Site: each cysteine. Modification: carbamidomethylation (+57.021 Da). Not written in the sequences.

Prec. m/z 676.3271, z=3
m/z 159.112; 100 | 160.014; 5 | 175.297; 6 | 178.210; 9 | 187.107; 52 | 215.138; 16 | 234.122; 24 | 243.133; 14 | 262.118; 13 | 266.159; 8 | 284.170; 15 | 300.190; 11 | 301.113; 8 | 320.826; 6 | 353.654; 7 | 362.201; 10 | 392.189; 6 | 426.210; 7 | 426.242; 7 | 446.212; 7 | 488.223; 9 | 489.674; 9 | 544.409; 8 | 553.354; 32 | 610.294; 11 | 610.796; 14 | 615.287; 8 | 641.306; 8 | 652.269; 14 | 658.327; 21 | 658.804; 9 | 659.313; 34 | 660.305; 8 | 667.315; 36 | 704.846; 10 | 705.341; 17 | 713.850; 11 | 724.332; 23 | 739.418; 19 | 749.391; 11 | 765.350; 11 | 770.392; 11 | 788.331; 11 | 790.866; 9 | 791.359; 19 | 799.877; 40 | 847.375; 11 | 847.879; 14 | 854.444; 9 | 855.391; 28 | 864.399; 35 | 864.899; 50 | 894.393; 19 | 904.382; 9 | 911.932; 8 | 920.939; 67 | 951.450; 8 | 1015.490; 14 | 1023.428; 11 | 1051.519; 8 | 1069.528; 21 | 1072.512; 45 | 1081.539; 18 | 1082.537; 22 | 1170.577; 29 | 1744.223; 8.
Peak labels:
- 284.170: y2
- 553.354: y4
- 739.418: y6
- 854.444: y7
- 1069.528: y9
- 1170.577: y10
- 713.850: y12++
- 799.877: y14++
- 864.399: y15++
- 920.939: y16++
- 187.107: b2
- 300.190: b3
- 266.159: y2-H2O
- 951.450: y8-NH3
- 1051.519: y9-H2O
- 641.306: y11-NH3++
- 704.846: y12-H2O++
- 705.341: y12-NH3++
- 790.866: y14-H2O++
- 791.359: y14-NH3++
- 855.391: y15-H2O++
- 911.932: y16-H2O++
- 159.112: a2
- 215.138: internal IE-CO
- 243.133: internal IE
- 301.113: internal GDQ
- 864.899: y15++ isotope
What it could be:
  SVIEGDQQTTNDADRIHK (confidence 99%)
PTMs: none; Theoretical neutral mass: 2025.9716 Da; Mass error: -6.0 ppm; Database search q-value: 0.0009; Observed mass: 2025.959 Da; Cleavage: one end was not made by the enzyme; Residues whose order the peaks leave open: S1-V2, G5-D6, T10-N11, A13-D14, R15-I16, H17-K18

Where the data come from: The sample originates from Flavobacterium johnsoniae UW101. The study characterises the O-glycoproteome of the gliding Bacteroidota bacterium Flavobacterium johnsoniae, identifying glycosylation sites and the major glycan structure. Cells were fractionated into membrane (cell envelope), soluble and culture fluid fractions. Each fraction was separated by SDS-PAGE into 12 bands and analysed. Recorded for this sample: strain: UW101; material: soluble fraction; extract: SDS-PAGE gel bands, trypsin digest. Enzymatic digestion was performed using trypsin. The instrument was Orbitrap Fusion Lumos.